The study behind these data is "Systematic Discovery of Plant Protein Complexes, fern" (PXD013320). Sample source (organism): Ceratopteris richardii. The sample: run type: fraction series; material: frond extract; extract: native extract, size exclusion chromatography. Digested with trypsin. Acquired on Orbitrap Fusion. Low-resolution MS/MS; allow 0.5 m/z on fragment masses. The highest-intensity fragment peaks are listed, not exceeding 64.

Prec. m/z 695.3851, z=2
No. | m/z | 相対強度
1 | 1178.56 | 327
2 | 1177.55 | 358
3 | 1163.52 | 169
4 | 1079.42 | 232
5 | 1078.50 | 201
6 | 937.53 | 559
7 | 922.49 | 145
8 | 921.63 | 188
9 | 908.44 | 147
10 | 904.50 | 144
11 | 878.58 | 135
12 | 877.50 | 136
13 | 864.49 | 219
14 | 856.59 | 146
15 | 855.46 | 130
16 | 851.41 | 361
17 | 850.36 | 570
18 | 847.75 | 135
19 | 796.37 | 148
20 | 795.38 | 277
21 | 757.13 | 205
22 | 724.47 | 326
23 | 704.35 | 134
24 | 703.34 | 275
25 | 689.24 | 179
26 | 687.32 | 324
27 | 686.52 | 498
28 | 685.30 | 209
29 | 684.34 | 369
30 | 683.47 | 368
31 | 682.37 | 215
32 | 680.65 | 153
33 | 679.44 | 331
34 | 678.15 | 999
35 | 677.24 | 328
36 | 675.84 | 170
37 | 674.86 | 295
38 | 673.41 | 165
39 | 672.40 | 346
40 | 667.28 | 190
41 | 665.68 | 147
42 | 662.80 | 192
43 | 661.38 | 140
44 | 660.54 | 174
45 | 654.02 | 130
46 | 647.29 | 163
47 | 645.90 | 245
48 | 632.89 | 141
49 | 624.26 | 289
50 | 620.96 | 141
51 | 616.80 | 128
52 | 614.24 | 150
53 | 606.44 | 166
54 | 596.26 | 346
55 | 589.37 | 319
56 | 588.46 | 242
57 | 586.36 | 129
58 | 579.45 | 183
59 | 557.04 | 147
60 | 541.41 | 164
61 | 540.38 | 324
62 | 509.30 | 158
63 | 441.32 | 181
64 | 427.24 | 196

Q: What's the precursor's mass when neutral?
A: It comes to 1388.756 Da, via (m/z − 1.00728) × 2.

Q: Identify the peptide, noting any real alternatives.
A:
  VIVDIFPSIGSDK (prob. 99%)

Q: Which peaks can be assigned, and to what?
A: 703.34 = y7, 850.36 = y8, 1078.50 = y10, 1177.55 = y11, 589.37 = y11^2, 645.90 = y12^2, 427.24 = b4, 540.38 = b5, 686.52 = precursor-18^2, 704.35 = y7 isotope, 851.41 = y8 isotope, 1178.56 = y11 isotope

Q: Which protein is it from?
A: Riboflavin biosynthesis protein PYRD, chloroplastic (KP509_31G071400, A0A8T2QZV3), residues 403 to 415.

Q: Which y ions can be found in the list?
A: y7, y8, y10, y11 and y12.

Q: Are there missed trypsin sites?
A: Missed cleavages: none.